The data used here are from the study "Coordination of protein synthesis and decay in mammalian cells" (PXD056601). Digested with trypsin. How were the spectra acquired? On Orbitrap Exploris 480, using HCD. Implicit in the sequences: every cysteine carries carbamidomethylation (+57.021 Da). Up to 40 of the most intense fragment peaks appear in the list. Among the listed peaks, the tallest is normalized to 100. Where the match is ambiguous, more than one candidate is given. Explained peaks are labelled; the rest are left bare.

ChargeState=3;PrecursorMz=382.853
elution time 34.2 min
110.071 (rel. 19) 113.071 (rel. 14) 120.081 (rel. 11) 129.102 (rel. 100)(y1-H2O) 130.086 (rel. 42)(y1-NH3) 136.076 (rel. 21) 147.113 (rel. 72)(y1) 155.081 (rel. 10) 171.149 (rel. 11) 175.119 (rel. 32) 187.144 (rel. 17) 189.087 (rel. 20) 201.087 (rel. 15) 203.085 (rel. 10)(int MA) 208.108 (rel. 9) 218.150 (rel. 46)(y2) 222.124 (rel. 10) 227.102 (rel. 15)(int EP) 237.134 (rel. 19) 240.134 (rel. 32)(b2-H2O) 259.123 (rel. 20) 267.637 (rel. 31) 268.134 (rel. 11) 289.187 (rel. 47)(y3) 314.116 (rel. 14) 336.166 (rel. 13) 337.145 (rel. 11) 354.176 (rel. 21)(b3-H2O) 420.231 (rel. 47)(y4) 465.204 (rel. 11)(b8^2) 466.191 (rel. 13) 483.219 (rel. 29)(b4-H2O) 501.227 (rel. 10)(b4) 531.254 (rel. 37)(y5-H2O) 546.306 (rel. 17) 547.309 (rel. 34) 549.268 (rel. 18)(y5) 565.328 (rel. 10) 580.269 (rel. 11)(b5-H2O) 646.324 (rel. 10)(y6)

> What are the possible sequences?
EKNEPEMAAK
Confidence in the match: 99%

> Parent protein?
Alpha-2-macroglobulin receptor-associated protein (Lrpap1, P55302), residues 41 to 50.

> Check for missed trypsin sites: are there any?
1, C-terminal to K2.

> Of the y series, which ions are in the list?
y1, y2, y3, y4, y5 and y6.